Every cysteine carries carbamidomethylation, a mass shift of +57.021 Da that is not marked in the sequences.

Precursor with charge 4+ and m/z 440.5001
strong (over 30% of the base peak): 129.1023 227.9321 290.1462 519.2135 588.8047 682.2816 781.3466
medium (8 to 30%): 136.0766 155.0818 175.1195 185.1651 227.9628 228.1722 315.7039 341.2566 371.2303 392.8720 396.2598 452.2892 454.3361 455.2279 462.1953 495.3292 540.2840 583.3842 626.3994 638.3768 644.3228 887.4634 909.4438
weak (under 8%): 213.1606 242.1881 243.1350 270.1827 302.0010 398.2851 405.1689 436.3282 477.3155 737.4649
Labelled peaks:
136.0766 immonium Y
155.0818 internal-PG
175.1195 y_1
185.1651 a_2
213.1606 b_2
228.1722 internal-VK
242.1881 internal-KL
243.1350 internal-LE
290.1462 y_2
341.2566 b_3
371.2303 internal-KLE
392.8720 y_11 3+
396.2598 internal-PGLK
405.1689 y_3
436.3282 b_4-H2O
454.3361 b_4
455.2279 y_8 2+
462.1953 y_4
495.3292 internal-PGLKV
519.2135 y_5
540.2840 y_10 2+
583.3842 b_5
588.8047 y_11 2+
644.3228 y_12-H2O 2+
682.2816 y_6
737.4649 b_7
781.3466 y_7
909.4438 y_8
Putative IDs:
1) LVKLEPGLKVYGGDDR | very high
Modifications: none
Theoretical neutral mass: 1757.9676 Da
Error: +2.1 ppm
Bonds covered: 14 of 15
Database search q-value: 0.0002
Precursor neutral mass: 1757.971 Da

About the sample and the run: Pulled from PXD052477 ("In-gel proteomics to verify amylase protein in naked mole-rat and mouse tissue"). Species in the dataset: Mus musculus and Heterocephalus glaber. Digestion of the proteins employed trypsin. These are HCD spectra acquired on Orbitrap Exploris 480.